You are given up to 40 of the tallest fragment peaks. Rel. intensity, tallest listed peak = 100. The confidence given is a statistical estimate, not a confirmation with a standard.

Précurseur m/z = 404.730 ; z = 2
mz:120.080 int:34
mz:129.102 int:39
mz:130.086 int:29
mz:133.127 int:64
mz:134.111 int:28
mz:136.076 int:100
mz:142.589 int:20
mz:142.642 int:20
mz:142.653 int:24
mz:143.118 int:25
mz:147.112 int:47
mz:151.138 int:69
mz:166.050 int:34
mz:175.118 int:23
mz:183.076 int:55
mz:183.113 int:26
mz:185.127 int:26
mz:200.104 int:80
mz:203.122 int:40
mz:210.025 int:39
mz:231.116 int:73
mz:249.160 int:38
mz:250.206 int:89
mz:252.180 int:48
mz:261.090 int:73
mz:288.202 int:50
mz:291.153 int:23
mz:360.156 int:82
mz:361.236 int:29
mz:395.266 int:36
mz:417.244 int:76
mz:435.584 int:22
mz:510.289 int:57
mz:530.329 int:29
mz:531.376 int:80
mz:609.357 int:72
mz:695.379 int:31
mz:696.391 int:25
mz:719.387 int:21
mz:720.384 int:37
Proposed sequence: AQVMEVK[+4.0251] (0.99)
Modified residues: a SILAC label on K7
Calculated monoisotopic mass: 807.4462 Da
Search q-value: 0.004
Protein match: Eukaryotic translation initiation factor 5B (EIF5B, O60841)
Residues: 858-864
Species: Homo sapiens
Stretches of unproven order: A1-Q2, M4-E5
Ions assigned:
mz:120.080 int:34 unknown
mz:129.102 int:39 unknown
mz:130.086 int:29 unknown
mz:133.127 int:64 y1-H2O
mz:134.111 int:28 y1-NH3
mz:136.076 int:100 unknown
mz:142.589 int:20 unknown
mz:142.642 int:20 unknown
mz:142.653 int:24 unknown
mz:143.118 int:25 unknown
mz:147.112 int:47 unknown
mz:151.138 int:69 y1
mz:166.050 int:34 unknown
mz:175.118 int:23 unknown
mz:183.076 int:55 b2-NH3
mz:183.113 int:26 unknown
mz:185.127 int:26 unknown
mz:200.104 int:80 b2
mz:203.122 int:40 unknown
mz:210.025 int:39 unknown
mz:231.116 int:73 unknown
mz:249.160 int:38 unknown
mz:250.206 int:89 y2
mz:252.180 int:48 unknown
mz:261.090 int:73 unknown
mz:288.202 int:50 unknown
mz:291.153 int:23 unknown
mz:360.156 int:82 VME internal
mz:361.236 int:29 y3-H2O
mz:395.266 int:36 unknown
mz:417.244 int:76 unknown
mz:435.584 int:22 unknown
mz:510.289 int:57 y4
mz:530.329 int:29 unknown
mz:531.376 int:80 unknown
mz:609.357 int:72 y5
mz:695.379 int:31 unknown
mz:696.391 int:25 unknown
mz:719.387 int:21 unknown
mz:720.384 int:37 y6-NH3

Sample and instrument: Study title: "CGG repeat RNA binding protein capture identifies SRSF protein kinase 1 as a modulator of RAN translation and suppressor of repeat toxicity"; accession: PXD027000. Organism(s): Homo sapiens. The digesting enzyme was trypsin. The instrument in this experiment was Orbitrap Fusion; ions were fragmented by HCD.